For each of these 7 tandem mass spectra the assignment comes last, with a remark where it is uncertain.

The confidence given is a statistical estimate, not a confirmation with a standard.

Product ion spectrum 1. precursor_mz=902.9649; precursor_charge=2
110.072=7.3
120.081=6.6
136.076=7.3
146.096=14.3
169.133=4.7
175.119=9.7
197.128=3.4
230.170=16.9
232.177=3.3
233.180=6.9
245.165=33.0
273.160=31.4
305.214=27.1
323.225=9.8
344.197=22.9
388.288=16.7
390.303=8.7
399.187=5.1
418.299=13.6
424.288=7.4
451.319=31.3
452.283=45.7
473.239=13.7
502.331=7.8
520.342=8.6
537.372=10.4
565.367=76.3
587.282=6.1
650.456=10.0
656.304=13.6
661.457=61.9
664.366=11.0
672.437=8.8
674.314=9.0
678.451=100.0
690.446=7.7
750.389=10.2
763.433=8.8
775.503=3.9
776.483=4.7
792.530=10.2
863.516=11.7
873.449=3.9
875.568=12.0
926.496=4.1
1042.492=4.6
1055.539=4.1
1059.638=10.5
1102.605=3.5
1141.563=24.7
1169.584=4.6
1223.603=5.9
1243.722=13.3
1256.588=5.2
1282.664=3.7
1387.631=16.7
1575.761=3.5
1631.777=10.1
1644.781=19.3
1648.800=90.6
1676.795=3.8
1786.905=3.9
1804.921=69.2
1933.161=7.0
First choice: (tmtpro)-IMDVYENLYQGR (90%)
Mass error: +0.1 ppm
Explained intensity: 22%
Backbone bonds with an ion: 9 of 11
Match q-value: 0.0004
Interpreted peaks:
110.072=7.3 (n/a)
120.081=6.6 (n/a)
136.076=7.3 (immonium Y)
146.096=14.3 (n/a)
169.133=4.7 (n/a)
175.119=9.7 (y1)
197.128=3.4 (n/a)
230.170=16.9 (n/a)
232.177=3.3 (n/a)
233.180=6.9 (n/a)
245.165=33.0 (n/a)
273.160=31.4 (n/a)
305.214=27.1 (intact tag)
323.225=9.8 (n/a)
344.197=22.9 (n/a)
388.288=16.7 (n/a)
390.303=8.7 (a1)
399.187=5.1 (n/a)
418.299=13.6 (b1)
424.288=7.4 (n/a)
451.319=31.3 (n/a)
452.283=45.7 (n/a)
473.239=13.7 (n/a)
502.331=7.8 (n/a)
520.342=8.6 (n/a)
537.372=10.4 (n/a)
565.367=76.3 (n/a)
587.282=6.1 (n/a)
650.456=10.0 (n/a)
656.304=13.6 (n/a)
661.457=61.9 (n/a)
664.366=11.0 (b3)
672.437=8.8 (n/a)
674.314=9.0 (n/a)
678.451=100.0 (n/a)
690.446=7.7 (n/a)
750.389=10.2 (y6)
763.433=8.8 (b4)
775.503=3.9 (n/a)
776.483=4.7 (n/a)
792.530=10.2 (n/a)
863.516=11.7 (n/a)
873.449=3.9 (n/a)
875.568=12.0 (n/a)
926.496=4.1 (b5)
1042.492=4.6 (y8)
1055.539=4.1 (b6)
1059.638=10.5 (n/a)
1102.605=3.5 (n/a)
1141.563=24.7 (y9)
1169.584=4.6 (b7)
1223.603=5.9 (n/a)
1243.722=13.3 (n/a)
1256.588=5.2 (y10)
1282.664=3.7 (b8)
1387.631=16.7 (y11)
1575.761=3.5 (n/a)
1631.777=10.1 (n/a)
1644.781=19.3 (n/a)
1648.800=90.6 (n/a)
1676.795=3.8 (n/a)
1786.905=3.9 (n/a)
1804.921=69.2 (prec)
1933.161=7.0 (n/a)

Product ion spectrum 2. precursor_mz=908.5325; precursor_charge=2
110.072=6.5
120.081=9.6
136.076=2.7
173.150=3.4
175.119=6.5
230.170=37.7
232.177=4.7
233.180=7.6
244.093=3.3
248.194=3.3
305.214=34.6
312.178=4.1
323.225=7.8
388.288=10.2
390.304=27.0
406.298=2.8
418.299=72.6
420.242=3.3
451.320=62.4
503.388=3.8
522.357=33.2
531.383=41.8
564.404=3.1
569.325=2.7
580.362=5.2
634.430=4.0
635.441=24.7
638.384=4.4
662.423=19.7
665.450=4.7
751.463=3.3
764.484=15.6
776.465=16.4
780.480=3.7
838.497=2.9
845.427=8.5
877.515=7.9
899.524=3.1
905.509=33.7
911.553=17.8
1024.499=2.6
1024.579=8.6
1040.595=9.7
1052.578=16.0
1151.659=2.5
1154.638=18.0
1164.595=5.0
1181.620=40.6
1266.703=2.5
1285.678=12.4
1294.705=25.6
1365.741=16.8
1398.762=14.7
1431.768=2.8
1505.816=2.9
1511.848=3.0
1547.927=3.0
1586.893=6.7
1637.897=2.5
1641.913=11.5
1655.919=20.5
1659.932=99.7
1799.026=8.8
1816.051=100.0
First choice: (tmtpro)-LLMNEFELAK(tmtpro) (99%)
Mass error: +2.4 ppm
Explained intensity: 70%
Backbone bonds with an ion: 9 of 9
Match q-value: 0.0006
Interpreted peaks:
110.072=6.5 (n/a)
120.081=9.6 (immonium F)
136.076=2.7 (n/a)
173.150=3.4 (n/a)
175.119=6.5 (n/a)
230.170=37.7 (n/a)
232.177=4.7 (n/a)
233.180=7.6 (n/a)
244.093=3.3 (int(NE))
248.194=3.3 (n/a)
305.214=34.6 (intact tag)
312.178=4.1 (n/a)
323.225=7.8 (n/a)
388.288=10.2 (n/a)
390.304=27.0 (a1)
406.298=2.8 (n/a)
418.299=72.6 (b1)
420.242=3.3 (n/a)
451.320=62.4 (y1)
503.388=3.8 (a2)
522.357=33.2 (y2)
531.383=41.8 (b2)
564.404=3.1 (n/a)
569.325=2.7 (n/a)
580.362=5.2 (n/a)
634.430=4.0 (a3)
635.441=24.7 (y3)
638.384=4.4 (n/a)
662.423=19.7 (b3)
665.450=4.7 (n/a)
751.463=3.3 (n/a)
764.484=15.6 (y4)
776.465=16.4 (b4)
780.480=3.7 (n/a)
838.497=2.9 (n/a)
845.427=8.5 (n/a)
877.515=7.9 (a5)
899.524=3.1 (prec-H2O++)
905.509=33.7 (b5)
911.553=17.8 (y5)
1024.499=2.6 (n/a)
1024.579=8.6 (a6)
1040.595=9.7 (y6)
1052.578=16.0 (b6)
1151.659=2.5 (n/a)
1154.638=18.0 (y7)
1164.595=5.0 (b7-NH3)
1181.620=40.6 (b7)
1266.703=2.5 (a8)
1285.678=12.4 (y8)
1294.705=25.6 (b8)
1365.741=16.8 (b9)
1398.762=14.7 (y9)
1431.768=2.8 (n/a)
1505.816=2.9 (n/a)
1511.848=3.0 (n/a)
1547.927=3.0 (n/a)
1586.893=6.7 (n/a)
1637.897=2.5 (n/a)
1641.913=11.5 (n/a)
1655.919=20.5 (n/a)
1659.932=99.7 (n/a)
1799.026=8.8 (n/a)
1816.051=100.0 (prec)

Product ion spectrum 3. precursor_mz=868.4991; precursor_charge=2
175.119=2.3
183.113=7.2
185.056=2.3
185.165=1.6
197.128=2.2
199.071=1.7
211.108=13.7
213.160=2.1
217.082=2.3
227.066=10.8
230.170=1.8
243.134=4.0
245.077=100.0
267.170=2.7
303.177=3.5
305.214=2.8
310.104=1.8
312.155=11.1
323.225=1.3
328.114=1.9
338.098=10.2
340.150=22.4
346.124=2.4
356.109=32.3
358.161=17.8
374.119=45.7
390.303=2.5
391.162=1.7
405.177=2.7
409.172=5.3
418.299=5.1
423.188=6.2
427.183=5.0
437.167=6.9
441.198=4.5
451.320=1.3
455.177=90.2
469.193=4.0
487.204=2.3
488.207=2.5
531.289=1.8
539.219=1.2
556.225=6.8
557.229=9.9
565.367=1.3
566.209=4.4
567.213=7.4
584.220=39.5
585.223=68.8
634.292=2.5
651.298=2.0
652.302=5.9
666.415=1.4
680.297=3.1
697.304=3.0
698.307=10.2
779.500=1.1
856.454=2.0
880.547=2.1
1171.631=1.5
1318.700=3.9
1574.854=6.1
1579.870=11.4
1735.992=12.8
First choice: (tmtpro)-IFTLTPVEVEQR (90%)
Mass error: -0.2 ppm
Explained intensity: 7%
Backbone bonds with an ion: 8 of 11
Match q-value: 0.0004
Interpreted peaks:
175.119=2.3 (y1)
183.113=7.2 (n/a)
185.056=2.3 (n/a)
185.165=1.6 (n/a)
197.128=2.2 (n/a)
199.071=1.7 (n/a)
211.108=13.7 (n/a)
213.160=2.1 (n/a)
217.082=2.3 (n/a)
227.066=10.8 (n/a)
230.170=1.8 (n/a)
243.134=4.0 (n/a)
245.077=100.0 (n/a)
267.170=2.7 (n/a)
303.177=3.5 (y2)
305.214=2.8 (intact tag)
310.104=1.8 (n/a)
312.155=11.1 (n/a)
323.225=1.3 (n/a)
328.114=1.9 (n/a)
338.098=10.2 (n/a)
340.150=22.4 (n/a)
346.124=2.4 (n/a)
356.109=32.3 (n/a)
358.161=17.8 (n/a)
374.119=45.7 (n/a)
390.303=2.5 (a1)
391.162=1.7 (n/a)
405.177=2.7 (n/a)
409.172=5.3 (n/a)
418.299=5.1 (b1)
423.188=6.2 (n/a)
427.183=5.0 (n/a)
437.167=6.9 (n/a)
441.198=4.5 (n/a)
451.320=1.3 (n/a)
455.177=90.2 (n/a)
469.193=4.0 (n/a)
487.204=2.3 (n/a)
488.207=2.5 (n/a)
531.289=1.8 (y4)
539.219=1.2 (n/a)
556.225=6.8 (n/a)
557.229=9.9 (n/a)
565.367=1.3 (b2)
566.209=4.4 (n/a)
567.213=7.4 (n/a)
584.220=39.5 (n/a)
585.223=68.8 (n/a)
634.292=2.5 (n/a)
651.298=2.0 (n/a)
652.302=5.9 (n/a)
666.415=1.4 (b3)
680.297=3.1 (n/a)
697.304=3.0 (n/a)
698.307=10.2 (n/a)
779.500=1.1 (b4)
856.454=2.0 (y7)
880.547=2.1 (b5)
1171.631=1.5 (y10)
1318.700=3.9 (y11)
1574.854=6.1 (n/a)
1579.870=11.4 (n/a)
1735.992=12.8 (prec)

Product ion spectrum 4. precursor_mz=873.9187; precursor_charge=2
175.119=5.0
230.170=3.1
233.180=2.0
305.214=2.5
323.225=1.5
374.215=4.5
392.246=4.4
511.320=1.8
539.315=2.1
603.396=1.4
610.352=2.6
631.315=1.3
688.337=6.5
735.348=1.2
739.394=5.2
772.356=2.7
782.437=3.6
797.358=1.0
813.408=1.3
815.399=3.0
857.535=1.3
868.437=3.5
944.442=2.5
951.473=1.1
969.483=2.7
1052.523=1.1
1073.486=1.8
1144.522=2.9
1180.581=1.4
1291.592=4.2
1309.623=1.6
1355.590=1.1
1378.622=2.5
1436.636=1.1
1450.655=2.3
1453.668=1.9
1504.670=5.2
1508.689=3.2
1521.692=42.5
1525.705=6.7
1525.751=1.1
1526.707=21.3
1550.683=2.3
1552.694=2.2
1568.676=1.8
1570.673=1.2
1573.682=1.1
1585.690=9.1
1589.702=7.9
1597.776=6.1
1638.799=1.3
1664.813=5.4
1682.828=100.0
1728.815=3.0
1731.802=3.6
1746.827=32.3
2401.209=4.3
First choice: (tmtpro)-SFAEETM(ox)QEAQR (90%)
Mass error: +0.8 ppm
Explained intensity: 25%
Backbone bonds with an ion: 9 of 11
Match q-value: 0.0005
Interpreted peaks:
175.119=5.0 (y1)
230.170=3.1 (n/a)
233.180=2.0 (n/a)
305.214=2.5 (intact tag)
323.225=1.5 (n/a)
374.215=4.5 (y3)
392.246=4.4 (b1)
511.320=1.8 (a2)
539.315=2.1 (b2)
603.396=1.4 (n/a)
610.352=2.6 (b3)
631.315=1.3 (y5)
688.337=6.5 (n/a)
735.348=1.2 (n/a)
739.394=5.2 (b4)
772.356=2.7 (n/a)
782.437=3.6 (n/a)
797.358=1.0 (n/a)
813.408=1.3 (n/a)
815.399=3.0 (y7-CH4SO)
857.535=1.3 (n/a)
868.437=3.5 (b5)
944.442=2.5 (y8-CH4SO)
951.473=1.1 (b6-H2O)
969.483=2.7 (b6)
1052.523=1.1 (b7-CH4SO)
1073.486=1.8 (y9-CH4SO)
1144.522=2.9 (y10-CH4SO)
1180.581=1.4 (b8-CH4SO)
1291.592=4.2 (y11-CH4SO)
1309.623=1.6 (b9-CH4SO)
1355.590=1.1 (y11)
1378.622=2.5 (n/a)
1436.636=1.1 (n/a)
1450.655=2.3 (n/a)
1453.668=1.9 (n/a)
1504.670=5.2 (n/a)
1508.689=3.2 (n/a)
1521.692=42.5 (n/a)
1525.705=6.7 (n/a)
1525.751=1.1 (n/a)
1526.707=21.3 (n/a)
1550.683=2.3 (n/a)
1552.694=2.2 (n/a)
1568.676=1.8 (n/a)
1570.673=1.2 (n/a)
1573.682=1.1 (n/a)
1585.690=9.1 (n/a)
1589.702=7.9 (n/a)
1597.776=6.1 (n/a)
1638.799=1.3 (n/a)
1664.813=5.4 (n/a)
1682.828=100.0 (n/a)
1728.815=3.0 (n/a)
1731.802=3.6 (n/a)
1746.827=32.3 (prec)
2401.209=4.3 (n/a)

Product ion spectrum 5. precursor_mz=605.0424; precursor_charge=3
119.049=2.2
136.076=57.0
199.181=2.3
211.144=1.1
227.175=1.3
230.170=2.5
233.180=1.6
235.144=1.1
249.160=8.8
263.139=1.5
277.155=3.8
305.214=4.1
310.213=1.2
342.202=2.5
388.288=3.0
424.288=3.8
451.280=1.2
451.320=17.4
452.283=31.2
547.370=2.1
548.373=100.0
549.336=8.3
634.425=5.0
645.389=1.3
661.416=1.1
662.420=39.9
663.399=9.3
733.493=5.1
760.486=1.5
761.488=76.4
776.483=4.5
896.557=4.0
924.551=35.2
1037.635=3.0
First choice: (tmtpro)-FPLVYILDPK(tmtpro) (99%)
Mass error: +0.4 ppm
Explained intensity: 97%
Backbone bonds with an ion: 9 of 9
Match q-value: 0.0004
Interpreted peaks:
119.049=2.2 (n/a)
136.076=57.0 (immonium Y)
199.181=2.3 (int(IL-CO))
211.144=1.1 (int(PL))
227.175=1.3 (int(IL))
230.170=2.5 (n/a)
233.180=1.6 (n/a)
235.144=1.1 (int(VY-CO))
249.160=8.8 (int(YI-CO))
263.139=1.5 (int(VY))
277.155=3.8 (int(YI))
305.214=4.1 (intact tag)
310.213=1.2 (int(PLV))
342.202=2.5 (int(ILD))
388.288=3.0 (n/a)
424.288=3.8 (a1)
451.280=1.2 (n/a)
451.320=17.4 (y1)
452.283=31.2 (b1)
547.370=2.1 (n/a)
548.373=100.0 (y2)
549.336=8.3 (b2)
634.425=5.0 (a3)
645.389=1.3 (y3-H2O)
661.416=1.1 (n/a)
662.420=39.9 (b3)
663.399=9.3 (y3)
733.493=5.1 (a4)
760.486=1.5 (n/a)
761.488=76.4 (b4)
776.483=4.5 (y4)
896.557=4.0 (a5)
924.551=35.2 (b5)
1037.635=3.0 (b6)

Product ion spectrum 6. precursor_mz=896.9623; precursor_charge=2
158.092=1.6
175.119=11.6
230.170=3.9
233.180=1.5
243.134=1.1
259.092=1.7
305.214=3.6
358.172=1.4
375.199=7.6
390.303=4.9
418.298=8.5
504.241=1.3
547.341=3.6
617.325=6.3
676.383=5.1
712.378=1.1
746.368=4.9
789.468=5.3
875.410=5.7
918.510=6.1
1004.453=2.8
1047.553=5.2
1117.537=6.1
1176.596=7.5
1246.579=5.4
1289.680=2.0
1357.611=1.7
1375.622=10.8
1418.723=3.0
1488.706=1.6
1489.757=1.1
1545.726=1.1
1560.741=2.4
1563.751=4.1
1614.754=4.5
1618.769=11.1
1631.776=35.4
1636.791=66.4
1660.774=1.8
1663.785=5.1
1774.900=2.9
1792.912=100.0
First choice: (tmtpro)-IEELEEELEAER (50%); (tmtpro)-IEELEEEIEAER (50%)
Interpreted peaks (top candidate):
158.092=1.6 (y1-NH3)
175.119=11.6 (y1)
230.170=3.9 (n/a)
233.180=1.5 (n/a)
243.134=1.1 (n/a)
259.092=1.7 (n/a)
305.214=3.6 (intact tag)
358.172=1.4 (y3-NH3)
375.199=7.6 (y3)
390.303=4.9 (a1)
418.298=8.5 (b1)
504.241=1.3 (y4)
547.341=3.6 (b2)
617.325=6.3 (y5)
676.383=5.1 (b3)
712.378=1.1 (n/a)
746.368=4.9 (y6)
789.468=5.3 (b4)
875.410=5.7 (y7)
918.510=6.1 (b5)
1004.453=2.8 (y8)
1047.553=5.2 (b6)
1117.537=6.1 (y9)
1176.596=7.5 (b7)
1246.579=5.4 (y10)
1289.680=2.0 (b8)
1357.611=1.7 (y11-H2O)
1375.622=10.8 (y11)
1418.723=3.0 (b9)
1488.706=1.6 (n/a)
1489.757=1.1 (b10)
1545.726=1.1 (n/a)
1560.741=2.4 (n/a)
1563.751=4.1 (n/a)
1614.754=4.5 (n/a)
1618.769=11.1 (n/a)
1631.776=35.4 (n/a)
1636.791=66.4 (n/a)
1660.774=1.8 (n/a)
1663.785=5.1 (n/a)
1774.900=2.9 (n/a)
1792.912=100.0 (prec)

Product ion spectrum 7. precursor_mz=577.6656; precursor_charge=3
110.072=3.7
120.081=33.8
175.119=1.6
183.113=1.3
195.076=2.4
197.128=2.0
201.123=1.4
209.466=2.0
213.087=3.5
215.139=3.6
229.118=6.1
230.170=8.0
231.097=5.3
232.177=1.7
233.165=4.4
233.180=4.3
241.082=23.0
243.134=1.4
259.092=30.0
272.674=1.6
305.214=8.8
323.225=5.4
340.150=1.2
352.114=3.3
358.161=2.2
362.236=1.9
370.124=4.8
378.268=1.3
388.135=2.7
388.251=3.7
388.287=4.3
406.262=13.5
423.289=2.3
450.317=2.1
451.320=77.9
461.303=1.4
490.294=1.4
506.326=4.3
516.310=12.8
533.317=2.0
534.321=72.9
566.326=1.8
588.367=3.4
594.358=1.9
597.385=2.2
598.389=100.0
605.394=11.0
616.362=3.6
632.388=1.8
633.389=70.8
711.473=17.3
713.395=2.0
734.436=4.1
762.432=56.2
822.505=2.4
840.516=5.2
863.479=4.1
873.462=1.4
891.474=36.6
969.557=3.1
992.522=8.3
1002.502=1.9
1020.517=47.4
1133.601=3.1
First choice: (tmtpro)-TQVEEELFK(tmtpro) (99%)
Mass error: +0.1 ppm
Explained intensity: 90%
Backbone bonds with an ion: 8 of 8
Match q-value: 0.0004
Interpreted peaks:
110.072=3.7 (n/a)
120.081=33.8 (immonium F)
175.119=1.6 (n/a)
183.113=1.3 (n/a)
195.076=2.4 (n/a)
197.128=2.0 (n/a)
201.123=1.4 (int(VE-CO))
209.466=2.0 (n/a)
213.087=3.5 (n/a)
215.139=3.6 (int(EL-CO))
229.118=6.1 (int(VE))
230.170=8.0 (n/a)
231.097=5.3 (int(EE-CO))
232.177=1.7 (n/a)
233.165=4.4 (n/a)
233.180=4.3 (n/a)
241.082=23.0 (int(EE-H2O))
243.134=1.4 (int(EL))
259.092=30.0 (int(EE))
272.674=1.6 (n/a)
305.214=8.8 (intact tag)
323.225=5.4 (n/a)
340.150=1.2 (int(VEE-H2O))
352.114=3.3 (n/a)
358.161=2.2 (int(VEE))
362.236=1.9 (n/a)
370.124=4.8 (int(EEE-H2O))
378.268=1.3 (a1)
388.135=2.7 (int(EEE))
388.251=3.7 (n/a)
388.287=4.3 (n/a)
406.262=13.5 (b1)
423.289=2.3 (n/a)
450.317=2.1 (n/a)
451.320=77.9 (y1)
461.303=1.4 (n/a)
490.294=1.4 (n/a)
506.326=4.3 (a2)
516.310=12.8 (b2-H2O)
533.317=2.0 (n/a)
534.321=72.9 (b2)
566.326=1.8 (n/a)
588.367=3.4 (n/a)
594.358=1.9 (n/a)
597.385=2.2 (n/a)
598.389=100.0 (y2)
605.394=11.0 (a3)
616.362=3.6 (b3-NH3)
632.388=1.8 (n/a)
633.389=70.8 (b3)
711.473=17.3 (y3)
713.395=2.0 (n/a)
734.436=4.1 (a4)
762.432=56.2 (b4)
822.505=2.4 (y4-H2O)
840.516=5.2 (y4)
863.479=4.1 (a5)
873.462=1.4 (b5-H2O)
891.474=36.6 (b5)
969.557=3.1 (y5)
992.522=8.3 (a6)
1002.502=1.9 (b6-H2O)
1020.517=47.4 (b6)
1133.601=3.1 (b7)

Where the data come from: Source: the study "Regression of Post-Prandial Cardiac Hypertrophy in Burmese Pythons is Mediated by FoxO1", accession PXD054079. Sample species: Python bivittatus. The enzyme used for digestion was trypsin. Source instrument: Q Exactive HF-X. Fragment m/z values are singly charged equivalents where a charge could be assigned, and as recorded otherwise.